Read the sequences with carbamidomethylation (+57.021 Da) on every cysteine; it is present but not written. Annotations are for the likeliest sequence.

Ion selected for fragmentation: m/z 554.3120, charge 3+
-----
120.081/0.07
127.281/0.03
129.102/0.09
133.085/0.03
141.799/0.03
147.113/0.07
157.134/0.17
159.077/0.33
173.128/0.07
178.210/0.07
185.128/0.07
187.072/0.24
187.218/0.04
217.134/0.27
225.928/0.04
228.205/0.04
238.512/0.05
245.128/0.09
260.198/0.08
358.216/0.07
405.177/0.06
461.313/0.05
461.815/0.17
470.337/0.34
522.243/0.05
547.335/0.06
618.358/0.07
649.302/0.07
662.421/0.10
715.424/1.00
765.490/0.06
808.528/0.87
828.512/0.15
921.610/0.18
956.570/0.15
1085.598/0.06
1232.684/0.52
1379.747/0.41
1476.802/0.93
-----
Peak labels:
547.335 → y4
715.424 → y6
358.216 → y6²⁺
828.512 → y7
956.570 → y8
1232.684 → y10
1379.747 → y11
1476.802 → y12
185.128 → b2
157.134 → a2
217.134 → int(PF-CO)
245.128 → int(PF)
405.177 → int(FEQ)
649.302 → int(PFFEQ)
120.081 → imm(F)
Best match: IAPFFEQLPAKFPR (high)
Theoretical neutral mass: 1659.9137 Da
Precursor mass error: +0.3 ppm
Cleavages seen: 7 of 13
Measured neutral mass: 1659.914 Da
Residues whose order the peaks leave open: I1-A2, F5-E6, P9-A10, K11-R14

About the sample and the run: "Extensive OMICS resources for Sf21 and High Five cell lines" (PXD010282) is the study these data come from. Organisms in this study: Spodoptera frugiperda and Trichoplusia ni. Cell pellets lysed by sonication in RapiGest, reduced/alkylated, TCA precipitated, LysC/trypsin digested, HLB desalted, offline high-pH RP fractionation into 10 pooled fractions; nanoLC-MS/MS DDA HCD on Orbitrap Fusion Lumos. The enzyme used for digestion was trypsin. Note that fragments of known charge are reported as if singly charged.